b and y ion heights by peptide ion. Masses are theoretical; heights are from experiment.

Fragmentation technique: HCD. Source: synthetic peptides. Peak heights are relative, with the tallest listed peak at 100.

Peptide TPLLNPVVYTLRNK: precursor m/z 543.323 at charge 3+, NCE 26
131.081	4	y2^2
147.113	36	y1
199.108	41	b2
261.156	17	y2
312.192	27	b3
316.198	8	y5^2
397.730	24	y6^2
417.257	7	y3
425.276	9	b4
447.264	25	y7^2
496.798	4	y8^2
530.341	13	y4
539.319	62	b5
545.324	68	y9^2
602.346	77	y10^2
631.389	31	y5
636.372	16	b6
658.888	91	y11^2
715.430	100	y12^2
735.440	21	b7
763.956	31	y13^2
794.452	60	y6
834.508	10	b8
893.520	50	y7
1089.641	7	y9

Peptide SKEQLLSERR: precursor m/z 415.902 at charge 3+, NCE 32
166.114	4	y2^2
175.119	10	y1
216.134	6	b2
230.635	1	y3^2
274.151	2	y4^2
330.693	3	y5^2
331.220	6	y2
345.177	2	b3
387.235	9	y6^2
451.264	22	y7^2
460.263	1	y3
473.235	1	b4
515.786	100	y8^2
536.293	1	b9^2
547.295	3	y4
579.833	6	y9^2
586.320	1	b5
660.379	3	y5
773.463	2	y6
915.478	1	b8

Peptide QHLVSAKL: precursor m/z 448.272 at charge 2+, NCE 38
132.102	45	y1
260.197	100	y2
266.125	85	b2
331.234	21	y3
379.209	71	b3
382.724	27	b7^2
384.242	8	y7^2
418.266	45	y4
478.277	8	b4
517.334	35	y5
565.309	4	b5
630.419	17	y6
636.346	7	b6
764.441	4	b7
767.477	2	y7

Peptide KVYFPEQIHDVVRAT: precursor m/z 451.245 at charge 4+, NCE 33
191.103	1	y2
228.171	9	b2
318.181	2	b5^2
347.204	17	y3
391.234	100	b3
399.217	86	y7^2
422.226	53	y11^3
446.272	27	y4
455.759	23	y8^2
471.249	2	y12^3
503.274	2	b8^2
519.788	17	y9^2
538.302	80	b4
545.341	39	y5
584.309	41	y10^2
632.836	70	y11^2
635.355	5	b5
660.367	70	y6
764.398	2	b6
797.426	55	y7
910.510	13	y8
1038.569	4	y9
1167.612	1	y10

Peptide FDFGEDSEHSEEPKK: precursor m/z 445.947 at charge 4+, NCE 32
147.113	36	y1
186.634	12	y3^2
263.103	52	b2
275.208	12	y2
285.484	1	y7^3
357.509	3	y9^3
359.193	2	y6^2
372.261	53	y3
395.851	1	y10^3
410.171	2	b3
427.722	22	y7^2
467.193	2	b4
492.243	3	y8^2
501.303	8	y4
506.895	2	y13^3
535.759	22	y9^2
593.273	47	y10^2
596.235	1	b5
630.346	8	y5
657.794	14	y11^2
686.305	100	y12^2
717.378	29	y6
759.839	2	y13^2
854.437	17	y7
983.479	3	y8
1070.511	3	y9
1185.538	4	y10

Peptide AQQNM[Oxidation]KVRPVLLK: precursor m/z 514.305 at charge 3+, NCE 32
147.113	83	y1
200.103	69	b2
260.197	21	y2
328.162	10	b3
363.255	7	y6^2
373.281	6	y3
412.789	8	y7^2
476.837	4	y8^2
486.756	9	b8^2
550.355	10	y9^2
569.402	9	y5
584.816	24	b10^2
607.376	48	y10^2
641.358	46	b11^2
671.405	100	y11^2
697.900	21	b12^2
725.503	5	y6
824.572	5	y7
952.667	6	y8

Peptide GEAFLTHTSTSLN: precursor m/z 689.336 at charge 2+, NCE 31
133.061	100	y1
187.071	83	b2
246.145	30	y2
258.108	70	b3
333.177	5	y3
405.177	18	b4
429.211	4	b8^2
434.225	2	y4
472.727	3	b9^2
518.261	8	b5
566.767	5	b11^2
622.304	2	y6
623.309	8	b12^2
756.367	10	b7
759.363	9	y7
857.415	23	b8
860.411	21	y8
944.447	12	b9
973.495	18	y9
1045.495	14	b10
1120.563	12	y10
1132.527	35	b11
1191.600	8	y11
1245.611	15	b12

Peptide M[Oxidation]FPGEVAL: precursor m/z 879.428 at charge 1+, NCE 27
295.111	5	b2
392.164	2	b3
449.185	2	b4
578.228	8	b5
585.324	100	y6
677.296	9	b6
748.333	4	b7

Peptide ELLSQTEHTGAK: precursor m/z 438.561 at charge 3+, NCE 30
147.113	9	y1
218.150	2	y2
243.134	8	b2
257.143	2	y5^2
275.171	3	y3
372.188	14	y7^2
376.219	9	y4
436.217	12	y8^2
479.733	100	y9^2
513.278	10	y5
536.275	34	y10^2
642.321	9	y6
743.368	31	y7
871.427	4	y8
958.459	6	y9

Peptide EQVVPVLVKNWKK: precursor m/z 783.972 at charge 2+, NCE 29
147.113	3	y1
258.108	33	b2
275.208	2	y2
357.177	52	b3
456.245	11	b4
461.287	1	y3
553.298	1	b5
556.353	18	y9^2
575.330	5	y4
605.887	6	y10^2
655.421	3	y11^2
703.425	6	y5
765.451	1	b7
802.493	5	y6
915.577	5	y7
1014.646	3	y8
1111.699	100	y9
1210.767	12	y10
1292.736	1	b11
1309.835	6	y11